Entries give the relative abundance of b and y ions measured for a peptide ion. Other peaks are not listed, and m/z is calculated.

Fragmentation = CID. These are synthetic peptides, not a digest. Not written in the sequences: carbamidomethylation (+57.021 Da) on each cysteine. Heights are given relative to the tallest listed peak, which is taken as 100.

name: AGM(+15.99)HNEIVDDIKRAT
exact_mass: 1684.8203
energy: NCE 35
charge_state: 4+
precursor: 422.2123
masses: [129.066, 238.153, 264.105, 294.695, 328.626, 344.201, 347.204, 352.208, 385.169, 409.722, 413.160, 434.703, 459.256, 470.916, 475.299, 492.216, 499.249, 515.798, 519.928, 522.928, 527.203, 538.935, 549.730, 580.320, 588.383, 637.341, 656.246, 705.870, 769.330]
heights: [2, 2, 3, 100, 6, 3, 4, 11, 10, 4, 7, 9, 50, 9, 8, 7, 5, 21, 62, 2, 3, 96, 33, 4, 1, 3, 5, 2, 9]
label: ["b2", "y4(2+)", "b5(2+)", "y5(2+)", "b6(2+)", "y9(3+)", "y3", "y6(2+)", "b7(2+)", "y7(2+)", "b4", "b8(2+)", "y8(2+)", "y12(3+)", "y4", "b9(2+)", "b13(3+)", "y9(2+)", "y13(3+)", "b14(3+)", "b5", "y14(3+)", "b10(2+)", "y10(2+)", "y5", "y11(2+)", "b6", "y12(2+)", "b7"]

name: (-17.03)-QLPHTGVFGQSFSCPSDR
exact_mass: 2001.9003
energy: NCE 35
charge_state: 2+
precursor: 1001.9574
masses: [290.146, 322.176, 377.178, 459.235, 460.735, 474.231, 524.764, 542.230, 560.283, 568.280, 570.741, 617.304, 634.261, 641.814, 644.275, 685.330, 693.809, 716.373, 721.293, 722.320, 765.346, 772.844, 813.872, 841.373, 857.388, 863.441, 868.362, 889.899, 914.902, 920.462, 946.441, 955.394, 1048.521, 1083.452, 1135.553, 1140.474, 1282.621, 1287.542, 1369.654, 1386.611, 1443.632, 1529.684, 1544.680, 1681.739, 1713.769, 1828.796]
heights: [1, 1, 3, 23, 4, 34, 2, 7, 20, 2, 1, 23, 18, 2, 3, 2, 1, 47, 28, 8, 1, 3, 4, 8, 3, 32, 23, 100, 5, 12, 5, 44, 27, 13, 8, 82, 8, 100, 10, 16, 64, 15, 47, 4, 1, 14]
label: ["y2", "b3", "y3", "b4", "b9(2+)", "y4", "b10(2+)", "y9(2+)", "b5", "b11(2+)", "y10(2+)", "b6", "y5", "b12(2+)", "y11(2+)", "b13(2+)", "y12(2+)", "b7", "y6", "y13(2+)", "b14(2+)", "y14(2+)", "b15(2+)", "y15(2+)", "b16(2+)", "b8", "y7", "y16(2+)", "b17(2+)", "b9", "y17(2+)", "y8", "b10", "y9", "b11", "y10", "b12", "y11", "b13", "y12", "y13", "b14", "y14", "y15", "b16", "b17"]

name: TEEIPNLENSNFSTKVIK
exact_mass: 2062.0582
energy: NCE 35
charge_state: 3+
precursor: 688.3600
masses: [231.098, 359.265, 360.140, 468.779, 473.224, 569.317, 633.838, 675.440, 747.402, 795.928, 852.470, 852.907, 916.991, 958.984]
heights: [6, 1, 9, 1, 7, 1, 1, 1, 2, 100, 7, 9, 17, 1]
label: ["b2", "y3", "b3", "y8(2+)", "b4", "y10(2+)", "y11(2+)", "y6", "y13(2+)", "y14(2+)", "y15(2+)", "b15(2+)", "y16(2+)", "b17(2+)"]